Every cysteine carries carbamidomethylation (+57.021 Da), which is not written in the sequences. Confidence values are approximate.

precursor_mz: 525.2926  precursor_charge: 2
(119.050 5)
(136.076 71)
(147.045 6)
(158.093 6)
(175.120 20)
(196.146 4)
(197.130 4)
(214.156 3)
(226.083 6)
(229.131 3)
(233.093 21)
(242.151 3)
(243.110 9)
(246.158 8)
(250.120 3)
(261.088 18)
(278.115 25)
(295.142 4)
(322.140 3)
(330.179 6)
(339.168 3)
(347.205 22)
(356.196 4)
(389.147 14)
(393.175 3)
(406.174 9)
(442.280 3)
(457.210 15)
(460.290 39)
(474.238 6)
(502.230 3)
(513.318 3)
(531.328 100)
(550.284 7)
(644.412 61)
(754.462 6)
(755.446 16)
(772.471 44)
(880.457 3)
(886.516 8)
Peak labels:
- immonium Y, 136.076
- y1-NH3, 158.093
- y1, 175.120
- QL-CO internal, 214.156
- y2-NH3, 229.131
- QL internal, 242.151
- NQ internal, 243.110
- y2, 246.158
- a2, 250.120
- b2-NH3, 261.088
- b2, 278.115
- y3-NH3, 330.179
- y3, 347.205
- NQL internal, 356.196
- b3-NH3, 389.147
- b3, 406.174
- y4-H2O, 442.280
- y4, 460.290
- b4-NH3, 502.230
- y5-H2O, 513.318
- y5, 531.328
- y6, 644.412
- y7-H2O, 754.462
- y7-NH3, 755.446
- y7, 772.471
- y8, 886.516
Top candidate: YNQLALTAR
Probability correct: 0.99
Competing matches: none in contention
Modifications: none
Theoretical neutral mass: 1048.5665 Da
Explained intensity: 85%
Bonds covered: 8 of 8
Organism: Homo sapiens
Residues the ladder does not order: none

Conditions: Sample origin: Homo sapiens. Fragmented by HCD.